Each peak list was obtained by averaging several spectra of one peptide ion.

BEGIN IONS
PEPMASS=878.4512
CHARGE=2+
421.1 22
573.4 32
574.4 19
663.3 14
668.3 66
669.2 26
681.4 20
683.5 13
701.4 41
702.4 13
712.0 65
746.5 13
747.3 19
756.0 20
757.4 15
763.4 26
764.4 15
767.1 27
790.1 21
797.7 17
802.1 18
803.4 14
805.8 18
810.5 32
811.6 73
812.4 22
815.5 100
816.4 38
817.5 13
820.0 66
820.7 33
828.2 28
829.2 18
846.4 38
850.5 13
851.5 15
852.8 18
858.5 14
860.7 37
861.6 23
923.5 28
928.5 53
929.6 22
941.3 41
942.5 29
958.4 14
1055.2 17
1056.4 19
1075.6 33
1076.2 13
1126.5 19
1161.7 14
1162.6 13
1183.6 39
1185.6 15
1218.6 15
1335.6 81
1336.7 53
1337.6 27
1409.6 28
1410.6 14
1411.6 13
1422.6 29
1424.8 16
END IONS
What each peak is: y6 at 573.4; y7 +K at 701.4; y8 +N at 815.5; y9 +I at 928.5; y10 +F at 1075.6; y12 +PY at 1335.6; y12^2+ at 668.3; y13 +S at 1422.6; y13^2+ at 712.0; b4 at 421.1; b6 +PY at 681.4; b7 +F at 828.2; b8 +I at 941.3; b10 +NK at 1183.6; b12 +PE at 1409.6; b15^2+ +TGA at 820.0; b6-H2O at 663.3; b7-H2O at 810.5; b8-H2O at 923.5; y7 iso1 at 702.4; y8 iso1 at 816.4; b7 iso1 at 829.2; y9 iso1 at 929.6; y12 iso1 at 1336.7; b12 iso1 at 1410.6
Peptide: GYLSPYFINKPETGAV
P(correct): 99%
Mods: none
Molecular formula: C83H122N18O24
Monoisotopic mass: 1754.8879 Da

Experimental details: In terms of species, the sample is from Escherichia coli. Fragmentation type: CID. Fragment m/z values are accurate only to about 0.5.